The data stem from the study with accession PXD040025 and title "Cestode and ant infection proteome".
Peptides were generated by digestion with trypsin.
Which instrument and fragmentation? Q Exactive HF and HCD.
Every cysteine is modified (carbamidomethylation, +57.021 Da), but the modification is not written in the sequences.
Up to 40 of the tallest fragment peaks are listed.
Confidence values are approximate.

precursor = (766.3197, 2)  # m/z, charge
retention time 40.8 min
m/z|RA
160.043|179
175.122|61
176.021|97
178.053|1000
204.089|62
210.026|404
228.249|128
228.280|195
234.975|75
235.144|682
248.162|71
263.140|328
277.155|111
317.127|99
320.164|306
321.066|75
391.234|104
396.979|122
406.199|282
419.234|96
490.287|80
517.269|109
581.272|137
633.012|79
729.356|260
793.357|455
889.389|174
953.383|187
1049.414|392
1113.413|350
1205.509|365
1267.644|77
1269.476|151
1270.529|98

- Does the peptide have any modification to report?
  Yes, this peptide carries oxidation on M10.

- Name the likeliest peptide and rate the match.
  YVGVCCPDSM[Oxidation]TAR (99%)

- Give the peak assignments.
  a2 235.14
b2 263.14
internal-GVC 317.13
b3 320.16
a4 391.23
b4 419.23
y5 581.27
y7-CH4SO 729.36
y7 793.36
y8-CH4SO 889.39
y8 953.38
y9-CH4SO 1049.41
y9 1113.41
y11-CH4SO 1205.51

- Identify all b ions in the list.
  b2, b3 and b4.

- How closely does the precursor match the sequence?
  Taking 766.3205 as the calculated m/z, the error equals -1.1 ppm.